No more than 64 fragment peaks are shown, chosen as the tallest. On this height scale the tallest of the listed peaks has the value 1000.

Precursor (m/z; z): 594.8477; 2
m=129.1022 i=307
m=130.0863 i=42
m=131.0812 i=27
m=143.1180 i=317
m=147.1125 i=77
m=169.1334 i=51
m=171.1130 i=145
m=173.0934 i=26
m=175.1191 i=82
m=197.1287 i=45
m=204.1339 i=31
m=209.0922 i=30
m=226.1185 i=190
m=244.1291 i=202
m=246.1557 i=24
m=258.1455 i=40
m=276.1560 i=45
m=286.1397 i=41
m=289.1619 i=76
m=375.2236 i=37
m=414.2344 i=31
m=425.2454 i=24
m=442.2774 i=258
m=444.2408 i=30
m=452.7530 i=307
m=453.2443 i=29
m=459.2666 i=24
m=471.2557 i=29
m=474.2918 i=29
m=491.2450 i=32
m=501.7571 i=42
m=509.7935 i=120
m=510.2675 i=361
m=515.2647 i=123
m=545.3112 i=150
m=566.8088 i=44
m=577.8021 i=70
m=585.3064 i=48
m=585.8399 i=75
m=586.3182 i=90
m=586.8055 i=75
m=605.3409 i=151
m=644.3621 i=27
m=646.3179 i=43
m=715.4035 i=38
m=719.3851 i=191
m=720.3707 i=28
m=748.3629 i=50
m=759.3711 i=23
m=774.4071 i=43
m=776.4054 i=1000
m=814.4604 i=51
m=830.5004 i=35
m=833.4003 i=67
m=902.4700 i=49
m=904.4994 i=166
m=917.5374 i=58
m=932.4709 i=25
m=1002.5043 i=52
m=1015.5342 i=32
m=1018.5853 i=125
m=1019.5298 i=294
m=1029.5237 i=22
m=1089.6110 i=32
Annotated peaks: y1 +K at 147.1125 | y2 +E at 276.1560 | y3 +V at 375.2236 | y4 +V at 474.2918 | y7 +DKI at 830.5004 | y8 +S at 917.5374 | y8(2+) at 459.2666 | y9 +T at 1018.5853 | y9(2+) at 509.7935 | y10 +A at 1089.6110 | y10(2+) at 545.3112 | b2 +VA at 171.1130 | b7 at 715.4035 | b8 +V at 814.4604 | y1-18 at 129.1022 | y1-17 at 130.0863 | y2-18 at 258.1455 | a2 at 143.1180 | precursor-18(2+) at 585.8399
Best candidate: VATSDKIVVEK
Certainty: very high, 99%
Monoisotopic mass: 1187.6762 Da
Error: +3.9 ppm
Intensity explained: 27%
Cleavages seen: 8 of 10
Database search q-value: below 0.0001
Organism: Cellulophaga lytica
Measured neutral mass: 1187.681 Da
Order taken from the database: D5-I7
Likely also present: GIDKGNYPVAR, 2+, precursor 595.32. Ions: y1 at 175.1191 | y2 at 246.1557 | b3 at 286.1397 | b4 at 414.2344 | y4 at 442.2774 | b5 at 471.2557 | y5 at 605.3409 | y6 at 719.3851 | b7 at 748.3629 | y7 at 776.4054 | y8 at 904.4994 | y9 at 1019.5298

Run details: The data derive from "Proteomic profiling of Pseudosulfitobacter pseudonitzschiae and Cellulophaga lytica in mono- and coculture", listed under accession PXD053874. Species listed for the study: Cellulophaga lytica and Pseudosulfitobacter pseudonitzschiae. Sample details: material: cells from agar colonies; medium: RMAR agar (1.2% agar). Protein cleavage by trypsin. Instrument: Orbitrap Exploris 480 (fragmentation by HCD).